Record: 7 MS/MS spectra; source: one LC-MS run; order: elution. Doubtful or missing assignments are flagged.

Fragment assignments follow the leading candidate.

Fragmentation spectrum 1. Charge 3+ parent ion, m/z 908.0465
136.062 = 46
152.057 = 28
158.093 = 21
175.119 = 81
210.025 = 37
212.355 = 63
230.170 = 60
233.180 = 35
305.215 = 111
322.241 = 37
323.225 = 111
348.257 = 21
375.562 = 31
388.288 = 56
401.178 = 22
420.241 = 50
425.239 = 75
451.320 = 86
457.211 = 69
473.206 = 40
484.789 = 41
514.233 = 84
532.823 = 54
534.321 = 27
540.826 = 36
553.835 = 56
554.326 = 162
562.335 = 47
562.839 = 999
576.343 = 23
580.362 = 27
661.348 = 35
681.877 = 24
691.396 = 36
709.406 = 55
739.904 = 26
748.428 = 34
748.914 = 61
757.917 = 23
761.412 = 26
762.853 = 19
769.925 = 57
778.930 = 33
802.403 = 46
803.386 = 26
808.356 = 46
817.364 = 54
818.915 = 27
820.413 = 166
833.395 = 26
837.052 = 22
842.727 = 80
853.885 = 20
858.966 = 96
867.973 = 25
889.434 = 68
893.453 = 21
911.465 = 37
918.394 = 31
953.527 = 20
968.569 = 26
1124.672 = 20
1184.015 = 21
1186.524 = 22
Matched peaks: [(451.320, "y1 +K[TMTpro]"), (580.362, "y2 +E"), (709.406, "y3 +E"), (420.241, "b1 +[TMTpro]-D"), (576.343, "b2 +R"), (820.413, "b4 +ED"), (691.396, "y3-H2O"), (893.453, "y5-H3PO4"), (802.403, "b4-H2O"), (803.386, "b4-NH3"), (889.434, "b5-H3PO4"), (817.364, "b11-H3PO4++"), (305.215, "cleaved tag")]
Top hit: [TMTpro]-DREDS[Phospho]PERC[Carbamidomethyl]SDS[Phospho]DEEK[TMTpro] 65%; or [TMTpro]-DREDS[Phospho]PERC[Carbamidomethyl]S[Phospho]DSDEEK[TMTpro] 25%; or [TMTpro]-DREDSPERC[Carbamidomethyl]S[Phospho]DS[Phospho]DEEK[TMTpro] 5%

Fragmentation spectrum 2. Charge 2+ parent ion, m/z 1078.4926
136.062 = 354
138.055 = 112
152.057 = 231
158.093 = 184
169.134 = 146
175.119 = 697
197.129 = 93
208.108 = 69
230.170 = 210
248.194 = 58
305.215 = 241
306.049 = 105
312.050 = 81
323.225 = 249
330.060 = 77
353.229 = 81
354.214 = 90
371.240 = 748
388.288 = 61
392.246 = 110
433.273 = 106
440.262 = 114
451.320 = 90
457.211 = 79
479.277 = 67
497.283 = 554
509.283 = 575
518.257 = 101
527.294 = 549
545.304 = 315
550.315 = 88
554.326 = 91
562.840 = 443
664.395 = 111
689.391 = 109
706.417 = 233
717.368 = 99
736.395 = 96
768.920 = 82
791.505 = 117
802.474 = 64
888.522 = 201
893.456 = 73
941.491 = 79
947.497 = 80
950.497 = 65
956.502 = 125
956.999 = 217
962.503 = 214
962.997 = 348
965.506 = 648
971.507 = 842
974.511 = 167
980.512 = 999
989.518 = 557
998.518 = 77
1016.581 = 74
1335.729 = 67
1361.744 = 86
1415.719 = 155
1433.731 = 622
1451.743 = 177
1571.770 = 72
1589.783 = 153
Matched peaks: [(175.119, "y1 +R"), (371.240, "y3 +PV"), (392.246, "b1 +[TMTpro]-S"), (479.277, "b2 +S"), (550.315, "b3 +A"), (706.417, "b4 +R"), (158.093, "y1-NH3"), (353.229, "y3-H2O"), (354.214, "y3-NH3"), (440.262, "y4-H3PO4"), (527.294, "y5-H3PO4"), (689.391, "b4-NH3"), (802.474, "b5-NH3"), (888.522, "b6-H3PO4"), (1016.581, "b7-H3PO4"), (1433.731, "b11-H3PO4"), (717.368, "b11-H3PO4++"), (305.215, "cleaved tag")]
Top hit: [TMTpro]-SSARLS[Phospho]QSSQDSS[Phospho]PVR 70%; or [TMTpro]-SSARLSQSS[Phospho]QDSS[Phospho]PVR 15%; or [TMTpro]-SSARLSQS[Phospho]SQDSS[Phospho]PVR 15%

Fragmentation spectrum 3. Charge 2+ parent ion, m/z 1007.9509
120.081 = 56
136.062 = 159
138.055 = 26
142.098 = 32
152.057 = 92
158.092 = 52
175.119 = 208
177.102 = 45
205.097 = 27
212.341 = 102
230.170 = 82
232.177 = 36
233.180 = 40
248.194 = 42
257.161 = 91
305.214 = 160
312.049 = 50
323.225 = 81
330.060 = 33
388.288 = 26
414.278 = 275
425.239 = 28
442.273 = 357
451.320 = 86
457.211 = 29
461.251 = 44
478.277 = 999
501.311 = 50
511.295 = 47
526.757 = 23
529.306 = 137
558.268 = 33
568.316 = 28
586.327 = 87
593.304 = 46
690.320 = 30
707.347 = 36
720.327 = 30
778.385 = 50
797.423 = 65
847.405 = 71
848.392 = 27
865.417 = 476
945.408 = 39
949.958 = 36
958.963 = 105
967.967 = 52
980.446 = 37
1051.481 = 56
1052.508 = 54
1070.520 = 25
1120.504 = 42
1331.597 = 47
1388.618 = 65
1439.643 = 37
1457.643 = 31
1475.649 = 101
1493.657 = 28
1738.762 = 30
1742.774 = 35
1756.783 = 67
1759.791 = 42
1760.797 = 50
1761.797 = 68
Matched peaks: [(175.119, "y1 +R"), (478.277, "y4 +GFV"), (593.304, "y5 +D"), (707.347, "y6 +N"), (778.385, "y7 +A"), (865.417, "y8 +S"), (980.446, "y9 +D"), (1051.481, "y10 +A"), (442.273, "b1 +[TMTpro]-H"), (529.306, "b2 +S"), (586.327, "b3 +G"), (797.423, "b5 +PN"), (158.092, "y1-NH3"), (257.161, "y2-NH3"), (461.251, "y4-NH3"), (690.320, "y6-NH3"), (847.405, "y8-H2O"), (848.392, "y8-NH3"), (1120.504, "y11-H3PO4"), (1331.597, "y13-H3PO4"), (1388.618, "y14-H3PO4"), (1475.649, "y15-H3PO4"), (511.295, "b2-H2O"), (568.316, "b3-H2O"), (1052.508, "b8-H3PO4"), (526.757, "b8-H3PO4++"), (1439.643, "b12-H3PO4"), (720.327, "b12-H3PO4++"), (414.278, "a1"), (501.311, "a2"), (958.963, "p-H3PO4++"), (177.102, "int GF-CO"), (205.097, "int GF"), (120.081, "F immonium"), (305.214, "cleaved tag")]
Top hit: [TMTpro]-HSGPNS[Phospho]ADSANDGFVR 99%

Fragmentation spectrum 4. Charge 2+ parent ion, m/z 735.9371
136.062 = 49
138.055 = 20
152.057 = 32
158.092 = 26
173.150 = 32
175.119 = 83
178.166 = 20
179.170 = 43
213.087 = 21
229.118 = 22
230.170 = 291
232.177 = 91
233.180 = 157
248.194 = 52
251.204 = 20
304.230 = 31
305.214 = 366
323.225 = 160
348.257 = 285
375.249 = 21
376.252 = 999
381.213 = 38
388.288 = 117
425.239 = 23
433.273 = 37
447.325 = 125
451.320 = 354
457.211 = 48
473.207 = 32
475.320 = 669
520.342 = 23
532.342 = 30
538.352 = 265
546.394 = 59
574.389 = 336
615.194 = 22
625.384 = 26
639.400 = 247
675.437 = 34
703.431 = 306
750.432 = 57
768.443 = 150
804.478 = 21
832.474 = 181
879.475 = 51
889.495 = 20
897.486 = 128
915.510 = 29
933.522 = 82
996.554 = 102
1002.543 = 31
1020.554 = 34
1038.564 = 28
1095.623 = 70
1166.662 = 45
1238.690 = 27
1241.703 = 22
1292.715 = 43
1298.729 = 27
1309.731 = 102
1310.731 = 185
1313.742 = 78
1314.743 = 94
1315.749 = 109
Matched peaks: [(451.320, "y1 +K[TMTpro]"), (538.352, "y2 +S"), (639.400, "y3 +T"), (768.443, "y4 +E"), (897.486, "y5 +E"), (996.554, "y6 +V"), (1095.623, "y7 +V"), (376.252, "b1 +[TMTpro]-A"), (475.320, "b2 +V"), (574.389, "b3 +V"), (703.431, "b4 +E"), (832.474, "b5 +E"), (933.522, "b6 +T"), (1020.554, "b7 +S"), (520.342, "y2-H2O"), (750.432, "y4-H2O"), (879.475, "y5-H2O"), (915.510, "b6-H2O"), (1002.543, "b7-H2O"), (348.257, "a1"), (447.325, "a2"), (546.394, "a3"), (675.437, "a4"), (804.478, "a5"), (229.118, "int VE"), (305.214, "cleaved tag")]
Top hit: [TMTpro]-AVVEETSK[TMTpro] 99%

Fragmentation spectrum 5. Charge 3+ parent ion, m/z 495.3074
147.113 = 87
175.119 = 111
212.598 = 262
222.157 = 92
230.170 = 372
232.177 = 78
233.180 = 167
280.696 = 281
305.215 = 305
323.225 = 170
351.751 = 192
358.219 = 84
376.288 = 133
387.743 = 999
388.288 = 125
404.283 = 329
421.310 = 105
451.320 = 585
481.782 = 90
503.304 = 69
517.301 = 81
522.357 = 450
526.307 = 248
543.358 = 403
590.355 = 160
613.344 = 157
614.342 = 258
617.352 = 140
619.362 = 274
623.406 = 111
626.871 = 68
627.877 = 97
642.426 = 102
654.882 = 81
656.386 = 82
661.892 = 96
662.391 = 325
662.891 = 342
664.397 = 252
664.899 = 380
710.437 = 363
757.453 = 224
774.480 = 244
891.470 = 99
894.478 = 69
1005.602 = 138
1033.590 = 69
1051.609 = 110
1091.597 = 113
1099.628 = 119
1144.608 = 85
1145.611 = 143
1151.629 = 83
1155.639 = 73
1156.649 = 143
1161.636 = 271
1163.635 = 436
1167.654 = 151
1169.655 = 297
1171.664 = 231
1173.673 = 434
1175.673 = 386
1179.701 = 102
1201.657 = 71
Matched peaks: [(451.320, "y1 +K[TMTpro]"), (522.357, "y2 +A"), (623.406, "y3 +T"), (710.437, "y4 +S"), (404.283, "b1 +[TMTpro]-V"), (280.696, "b2++ +R"), (774.480, "b4 +VD"), (387.743, "b4++"), (481.782, "b6++ +ST"), (1033.590, "b7 +A"), (517.301, "b7++"), (543.358, "b2-NH3"), (642.426, "b3-NH3"), (757.453, "b4-NH3"), (376.288, "a1"), (1005.602, "a7"), (305.215, "cleaved tag")]
Top hit: [TMTpro]-VRVDSTAK[TMTpro] 99%

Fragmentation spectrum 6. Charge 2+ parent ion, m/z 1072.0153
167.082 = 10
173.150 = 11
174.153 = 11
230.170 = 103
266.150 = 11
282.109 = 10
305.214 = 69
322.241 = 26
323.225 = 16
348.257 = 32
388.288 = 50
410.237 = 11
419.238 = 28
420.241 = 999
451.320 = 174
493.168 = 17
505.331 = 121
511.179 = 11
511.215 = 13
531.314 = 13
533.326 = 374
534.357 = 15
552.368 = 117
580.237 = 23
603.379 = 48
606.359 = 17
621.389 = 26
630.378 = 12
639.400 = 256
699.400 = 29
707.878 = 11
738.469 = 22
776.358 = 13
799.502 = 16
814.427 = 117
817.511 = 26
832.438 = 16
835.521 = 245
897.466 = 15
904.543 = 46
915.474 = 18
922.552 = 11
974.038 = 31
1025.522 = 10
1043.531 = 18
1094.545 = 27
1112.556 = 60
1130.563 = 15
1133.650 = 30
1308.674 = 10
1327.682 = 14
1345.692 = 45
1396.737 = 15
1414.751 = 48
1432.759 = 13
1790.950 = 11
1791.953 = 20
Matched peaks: [(451.320, "y1 +K[TMTpro]"), (552.368, "y2 +T"), (639.400, "y3 +S"), (738.469, "y4 +V"), (835.521, "y5 +P"), (420.241, "b1 +[TMTpro]-D"), (533.326, "b2 +I"), (630.378, "b3 +P"), (534.357, "y2-H2O"), (621.389, "y3-H2O"), (817.511, "y5-H2O"), (904.543, "y6-H3PO4"), (1133.650, "y8-H3PO4"), (699.400, "b4-H3PO4"), (814.427, "b5-H3PO4"), (915.474, "b6-H3PO4"), (1043.531, "b7-H3PO4"), (505.331, "a2"), (493.168, "int IPS[Phospho]D"), (305.214, "cleaved tag")]
Top hit: [TMTpro]-DIPS[Phospho]DTQS[Phospho]PVSTK[TMTpro] 75%; or [TMTpro]-DIPSDT[Phospho]QS[Phospho]PVSTK[TMTpro] 25%

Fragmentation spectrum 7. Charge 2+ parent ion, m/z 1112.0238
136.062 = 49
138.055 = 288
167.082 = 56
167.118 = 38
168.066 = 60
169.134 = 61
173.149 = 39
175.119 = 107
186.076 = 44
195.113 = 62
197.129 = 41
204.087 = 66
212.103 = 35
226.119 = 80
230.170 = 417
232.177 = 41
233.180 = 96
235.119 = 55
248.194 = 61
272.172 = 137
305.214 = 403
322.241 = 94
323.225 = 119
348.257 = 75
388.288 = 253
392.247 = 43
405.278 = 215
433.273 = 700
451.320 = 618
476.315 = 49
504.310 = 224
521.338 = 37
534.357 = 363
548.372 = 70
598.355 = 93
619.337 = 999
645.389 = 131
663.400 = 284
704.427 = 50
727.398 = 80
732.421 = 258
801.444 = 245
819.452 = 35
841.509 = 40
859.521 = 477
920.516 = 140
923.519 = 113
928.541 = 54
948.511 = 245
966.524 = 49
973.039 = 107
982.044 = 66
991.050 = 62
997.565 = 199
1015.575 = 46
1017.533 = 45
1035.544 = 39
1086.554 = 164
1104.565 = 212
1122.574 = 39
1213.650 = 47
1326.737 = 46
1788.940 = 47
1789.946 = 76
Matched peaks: [(451.320, "y1 +K[TMTpro]"), (598.355, "y2 +M[Oxidation]"), (727.398, "y3 +E"), (923.519, "y5 +PV"), (433.273, "b1 +[TMTpro]-Q"), (504.310, "b2 +A"), (619.337, "b3 +D"), (732.421, "b4 +L"), (819.452, "b5 +S"), (966.524, "b6 +F"), (534.357, "y2-CH4SO"), (663.400, "y3-CH4SO"), (859.521, "y5-CH4SO"), (801.444, "b5-H2O"), (948.511, "b6-H2O"), (1035.544, "b7-H3PO4"), (405.278, "a1"), (476.315, "a2"), (704.427, "a4"), (169.134, "int PV-CO"), (197.129, "int PV"), (305.214, "cleaved tag")]
Top hit: [TMTpro]-QADLSFS[Phospho]S[Phospho]PVEM[Oxidation]K[TMTpro] 98%

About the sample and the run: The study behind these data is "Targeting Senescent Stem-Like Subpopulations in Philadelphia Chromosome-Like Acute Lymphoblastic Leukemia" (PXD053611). Taxonomy: Mus musculus. The study looks for mechanisms of therapeutic escape in CRLF2-rearranged Ph-like acute lymphoblastic leukemia patient-derived xenografts treated in vivo with the JAK inhibitor ruxolitinib. Leukemia cells harvested at five treatment timepoints from two xenograft models were combined in one TMT16 phosphoproteomics pool. The pool was fractionated, and each run is one fraction. The sample: run type: fraction series; material: leukemia cells from xenograft; health: CRLF2-rearranged Ph-like B-cell acute lymphoblastic leukemia; treatment: ruxolitinib in vivo; extract: TiO2 phosphopeptide enrichment; mixed channels: ruxolitinib 0, 3, 7, 28, 56 days in two xenograft models; fraction: 19. Digested with trypsin. For these measurements the instrument was Q Exactive HF and fragmentation was done by HCD.